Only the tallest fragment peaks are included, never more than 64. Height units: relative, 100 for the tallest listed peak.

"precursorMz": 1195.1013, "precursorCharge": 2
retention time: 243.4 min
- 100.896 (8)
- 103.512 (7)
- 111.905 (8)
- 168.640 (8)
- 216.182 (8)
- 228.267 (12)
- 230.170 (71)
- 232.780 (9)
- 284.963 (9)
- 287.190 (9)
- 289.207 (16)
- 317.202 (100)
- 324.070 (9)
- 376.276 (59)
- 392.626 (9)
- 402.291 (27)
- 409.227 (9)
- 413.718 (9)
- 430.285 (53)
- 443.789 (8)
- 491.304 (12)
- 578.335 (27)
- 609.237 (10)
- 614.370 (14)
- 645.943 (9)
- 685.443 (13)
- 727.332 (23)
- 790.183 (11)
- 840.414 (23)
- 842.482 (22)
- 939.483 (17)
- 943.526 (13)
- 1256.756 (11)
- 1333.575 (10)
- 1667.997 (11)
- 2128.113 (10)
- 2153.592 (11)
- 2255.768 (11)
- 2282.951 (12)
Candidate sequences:
1. (+229.16)-SLPSVETLGC(+45.99)TSVIC(+45.99)SDK(+229.16) (prob. 0.99)
PTMs: a TMT 6/10/11-plex tag on the N-terminus, methylthio (MMTS) blocking on C10, methylthio (MMTS) blocking on C15 and a TMT 6/10/11-plex tag on K18
Precursor error: +2.8 ppm
Explained intensity: 68%
Bond coverage: 12 of 17
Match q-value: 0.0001
Measured neutral mass: 2388.188 Da
Ion assignments:
317.202	b1
230.170	whole tag
376.276	y1
430.285	b2
578.335	y3
402.291	a2
727.332	y4
840.414	y5
842.482	b6
939.483	y6
289.207	a1
614.370	b4
943.526	b7
491.304	y2
1333.575	y10

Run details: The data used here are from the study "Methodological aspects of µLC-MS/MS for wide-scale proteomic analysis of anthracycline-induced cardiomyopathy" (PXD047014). The specimen is from Oryctolagus cuniculus. Digestion enzyme: trypsin. Run on Q Exactive, fragmented with HCD.